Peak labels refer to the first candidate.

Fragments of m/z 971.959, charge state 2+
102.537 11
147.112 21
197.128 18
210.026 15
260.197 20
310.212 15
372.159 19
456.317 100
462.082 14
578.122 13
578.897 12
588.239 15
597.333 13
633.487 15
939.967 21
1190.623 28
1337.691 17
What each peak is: y4 (456.317), y11 (1190.623), y1 (147.112), y2 (260.197), b3-H2O (372.159), VP internal (197.128), y12 (1337.691), PVI internal (310.212), b5-H2O (588.239)
Top hit: ELM[Oxidation]SEM[Oxidation]GYDGDKVPVIK 0.90
Chemical formula: C83H135N19O30S2
Bond coverage: 5 of 16
Precursor neutral mass: 1941.903 Da

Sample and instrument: Digestion enzyme: trypsin. Mass spectrometer: Q Exactive. Fragmentation method: HCD.